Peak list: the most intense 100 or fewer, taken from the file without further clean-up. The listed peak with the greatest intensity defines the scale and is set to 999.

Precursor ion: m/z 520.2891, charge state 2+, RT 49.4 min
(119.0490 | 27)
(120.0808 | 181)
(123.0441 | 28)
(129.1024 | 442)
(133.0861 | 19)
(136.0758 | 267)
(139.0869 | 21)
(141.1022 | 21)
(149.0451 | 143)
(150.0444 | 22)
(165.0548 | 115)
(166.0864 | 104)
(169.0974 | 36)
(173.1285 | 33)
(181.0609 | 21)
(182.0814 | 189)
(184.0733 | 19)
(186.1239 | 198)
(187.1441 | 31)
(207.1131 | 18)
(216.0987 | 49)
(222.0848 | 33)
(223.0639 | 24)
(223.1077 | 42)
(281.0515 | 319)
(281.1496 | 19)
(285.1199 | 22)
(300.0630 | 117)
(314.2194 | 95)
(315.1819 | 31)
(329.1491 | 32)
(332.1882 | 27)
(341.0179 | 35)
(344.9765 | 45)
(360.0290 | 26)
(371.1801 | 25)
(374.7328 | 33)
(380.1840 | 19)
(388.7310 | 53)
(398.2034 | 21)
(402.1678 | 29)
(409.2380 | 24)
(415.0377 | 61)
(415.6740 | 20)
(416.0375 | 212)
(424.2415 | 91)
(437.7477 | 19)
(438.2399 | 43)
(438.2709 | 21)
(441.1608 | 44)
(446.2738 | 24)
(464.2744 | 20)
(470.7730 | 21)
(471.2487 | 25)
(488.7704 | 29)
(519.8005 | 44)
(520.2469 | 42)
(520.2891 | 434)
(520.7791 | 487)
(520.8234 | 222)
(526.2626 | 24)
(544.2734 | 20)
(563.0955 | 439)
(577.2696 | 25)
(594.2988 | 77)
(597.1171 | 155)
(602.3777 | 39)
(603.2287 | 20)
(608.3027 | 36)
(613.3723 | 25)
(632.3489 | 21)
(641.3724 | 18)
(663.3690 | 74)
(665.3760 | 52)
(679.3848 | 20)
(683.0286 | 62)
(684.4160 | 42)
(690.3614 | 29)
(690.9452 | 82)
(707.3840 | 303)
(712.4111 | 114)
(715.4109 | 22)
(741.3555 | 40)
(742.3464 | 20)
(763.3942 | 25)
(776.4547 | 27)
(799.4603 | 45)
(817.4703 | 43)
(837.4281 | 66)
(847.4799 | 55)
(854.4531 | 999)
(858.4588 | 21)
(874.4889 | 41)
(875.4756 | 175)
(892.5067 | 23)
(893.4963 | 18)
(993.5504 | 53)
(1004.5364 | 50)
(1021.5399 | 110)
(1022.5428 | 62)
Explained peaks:
166.0864,y1
223.1077,y2
594.2988,y5
707.3840,y6
854.4531,y7
186.1239,b2
446.2738,b4
602.3777,b5
817.4703,b7
409.2380,b7^2+
874.4889,b8
437.7477,b8^2+
577.2696,y5-NH3
690.3614,y6-NH3
837.4281,y7-NH3
169.0974,b2-NH3
315.1819,b3-H2O
799.4603,b7-H2O
520.2891,prec^2+
120.0808,F immonium
Rank 1: GKFLRSQGF
ID confidence: 0.99
Runners-up: none found
PTMs: none | Elemental formula: C48H74N14O12 | Precursor error: +2.5 ppm | Matched intensity: 33% | Bond coverage: 6 of 8 | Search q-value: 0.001 | Taxon: Homo sapiens | Order not shown by the fragments: G1-K2, S6-Q7

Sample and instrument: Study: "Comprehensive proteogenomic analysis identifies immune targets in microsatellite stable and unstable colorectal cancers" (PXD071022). The origin of the sample is Homo sapiens. Note that the peptides were measured with no protease digestion. The instrument was Orbitrap Ascend.